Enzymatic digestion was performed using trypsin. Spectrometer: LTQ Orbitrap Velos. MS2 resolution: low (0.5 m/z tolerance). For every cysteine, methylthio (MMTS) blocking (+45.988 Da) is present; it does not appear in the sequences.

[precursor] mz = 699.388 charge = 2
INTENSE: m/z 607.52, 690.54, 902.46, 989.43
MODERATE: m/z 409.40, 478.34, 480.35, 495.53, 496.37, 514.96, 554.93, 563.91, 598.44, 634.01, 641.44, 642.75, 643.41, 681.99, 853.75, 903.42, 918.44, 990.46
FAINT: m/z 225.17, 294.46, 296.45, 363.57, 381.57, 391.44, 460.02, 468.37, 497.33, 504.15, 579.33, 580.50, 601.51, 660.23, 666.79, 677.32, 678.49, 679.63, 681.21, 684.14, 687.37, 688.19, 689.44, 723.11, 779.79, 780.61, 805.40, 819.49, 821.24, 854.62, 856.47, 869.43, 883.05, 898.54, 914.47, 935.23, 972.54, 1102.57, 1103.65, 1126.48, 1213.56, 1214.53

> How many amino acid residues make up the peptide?
The peptide is 13 residues long.

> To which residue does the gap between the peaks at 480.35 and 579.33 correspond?
The gap is 98.98, which matches valine (V), residue mass 99.07.

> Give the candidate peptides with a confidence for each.
IASHSPIIVALCK [confident]

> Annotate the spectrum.
mz,ion
468.37,a5
478.34,b5-H2O
480.35,y4
496.37,b5
497.33,b5 iso1
554.93,y10-H2O++
563.91,y10++
579.33,y5
598.44,y11-H2O++
607.52,y11++
642.75,y12++
690.54,precursor-H2O++
805.40,y7
819.49,b8
902.46,y8
903.42,y8 iso1
918.44,b9
989.43,y9
990.46,y9 iso1
1102.57,b11
1103.65,b11 iso1
1213.56,y11

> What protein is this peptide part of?
Probable enoyl-CoA hydratase, mitochondrial (BEMITA_LOCUS11625, A0A9P0AK08), residues 234 to 246.

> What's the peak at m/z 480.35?
mz=480.35; ion=y4; description=the last 4 residues (ALCK), charge 1+

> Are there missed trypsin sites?
No site was missed.

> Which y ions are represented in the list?
y4, y5, y7, y8, y9, y10, y11 and y12.